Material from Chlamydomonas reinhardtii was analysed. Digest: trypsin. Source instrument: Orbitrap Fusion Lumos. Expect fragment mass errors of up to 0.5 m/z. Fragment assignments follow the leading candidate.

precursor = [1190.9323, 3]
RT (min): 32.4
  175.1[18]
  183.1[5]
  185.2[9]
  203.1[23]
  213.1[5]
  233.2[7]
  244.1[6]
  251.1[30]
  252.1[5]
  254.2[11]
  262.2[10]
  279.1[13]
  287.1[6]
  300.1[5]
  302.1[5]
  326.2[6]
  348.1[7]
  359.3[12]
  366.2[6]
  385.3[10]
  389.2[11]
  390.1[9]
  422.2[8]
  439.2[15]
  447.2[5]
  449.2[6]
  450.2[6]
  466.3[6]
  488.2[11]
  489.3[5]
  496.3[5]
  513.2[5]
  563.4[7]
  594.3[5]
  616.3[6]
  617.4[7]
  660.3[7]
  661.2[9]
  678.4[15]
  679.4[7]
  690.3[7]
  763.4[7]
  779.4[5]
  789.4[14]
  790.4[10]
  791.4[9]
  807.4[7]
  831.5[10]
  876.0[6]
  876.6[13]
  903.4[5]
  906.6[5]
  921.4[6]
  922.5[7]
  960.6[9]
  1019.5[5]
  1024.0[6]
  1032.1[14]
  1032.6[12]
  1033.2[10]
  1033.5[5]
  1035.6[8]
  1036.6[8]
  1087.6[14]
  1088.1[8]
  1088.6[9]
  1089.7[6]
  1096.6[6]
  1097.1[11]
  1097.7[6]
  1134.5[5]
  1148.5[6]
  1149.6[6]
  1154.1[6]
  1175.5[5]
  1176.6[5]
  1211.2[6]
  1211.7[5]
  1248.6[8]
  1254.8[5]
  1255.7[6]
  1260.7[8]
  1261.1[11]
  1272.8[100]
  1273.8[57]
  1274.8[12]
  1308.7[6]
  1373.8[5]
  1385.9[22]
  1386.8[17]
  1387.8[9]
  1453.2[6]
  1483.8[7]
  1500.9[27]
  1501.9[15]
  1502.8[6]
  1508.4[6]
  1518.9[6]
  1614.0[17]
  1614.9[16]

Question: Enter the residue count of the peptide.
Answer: The peptide is 31 residues long.

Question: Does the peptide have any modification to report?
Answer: Yes, record carbamidomethylation on C3.

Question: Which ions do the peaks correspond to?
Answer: 175.1 (y1 +R) | 359.3 (y3 +AI) | 488.2 (y4 +E) | 617.4 (y5 +E) | 831.5 (y7 +TL) | 960.6 (y8 +E) | 1088.6 (y9 +K) | 1272.8 (y11 +PS) | 1385.9 (y12 +I) | 1500.9 (y13 +D) | 1614.0 (y14 +L) | 876.0 (y15^2 +H) | 1032.1 (y18^2 +PTN) | 1096.6 (y19^2 +E) | 1154.1 (y20^2 +D) | 279.1 (b2 +FM) | 439.2 (b3 +C(cam)) | 1254.8 (y11-H2O) | 1255.7 (y11-NH3) | 1483.8 (y13-NH3) | 1087.6 (y19-H2O^2) | 422.2 (b3-NH3) | 921.4 (b8-H2O) | 922.5 (b8-NH3) | 1035.6 (b9-NH3) | 251.1 (a2) | 1089.7 (y9 13C) | 1273.8 (y11 13C) | 1386.8 (y12 13C) | 1501.9 (y13 13C) | 1614.9 (y14 13C)

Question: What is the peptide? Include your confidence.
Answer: FMC(cam)TQGTLLVLDEPTNHLDIPSKETLEEAIR (99%)

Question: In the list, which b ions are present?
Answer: b2 and b3.

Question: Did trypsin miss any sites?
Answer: The peptide has 1, after K23.